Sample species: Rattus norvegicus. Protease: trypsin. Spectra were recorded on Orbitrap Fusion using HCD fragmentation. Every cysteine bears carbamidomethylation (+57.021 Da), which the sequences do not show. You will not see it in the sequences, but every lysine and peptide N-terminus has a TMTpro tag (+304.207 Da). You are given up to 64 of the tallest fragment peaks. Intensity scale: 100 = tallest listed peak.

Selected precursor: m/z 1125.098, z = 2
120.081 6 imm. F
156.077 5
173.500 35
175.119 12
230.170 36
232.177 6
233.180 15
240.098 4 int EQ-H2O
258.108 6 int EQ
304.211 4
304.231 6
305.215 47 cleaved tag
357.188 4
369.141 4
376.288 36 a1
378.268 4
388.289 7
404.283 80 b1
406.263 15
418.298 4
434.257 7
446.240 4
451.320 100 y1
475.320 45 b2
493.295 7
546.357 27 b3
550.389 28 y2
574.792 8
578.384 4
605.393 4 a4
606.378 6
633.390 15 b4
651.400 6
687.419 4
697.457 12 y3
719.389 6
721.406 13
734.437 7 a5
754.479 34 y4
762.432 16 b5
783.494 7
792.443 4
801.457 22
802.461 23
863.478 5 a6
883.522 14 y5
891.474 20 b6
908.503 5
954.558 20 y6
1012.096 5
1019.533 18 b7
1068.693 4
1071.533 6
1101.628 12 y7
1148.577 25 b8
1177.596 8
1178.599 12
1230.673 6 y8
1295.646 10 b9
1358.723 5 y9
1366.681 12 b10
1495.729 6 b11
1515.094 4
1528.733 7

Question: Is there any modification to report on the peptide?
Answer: Nope.

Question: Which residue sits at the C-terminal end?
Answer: Lysine (K)

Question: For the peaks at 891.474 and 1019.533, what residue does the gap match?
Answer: Gap: 128.059 | Match: glutamine (Q) | Residue mass: 128.059

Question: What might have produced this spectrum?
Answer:
- VAASEEQEFAEGFVK (firm)
Probably mixed in: TSIDAYDNFDNISLAQR (2+, m/z 1124.06): y1 at 175.119, b2 at 493.295, b3 at 606.378, y6 at 687.419, b4 at 721.406, b5 at 792.443, y7 at 801.457, y10 at 1177.596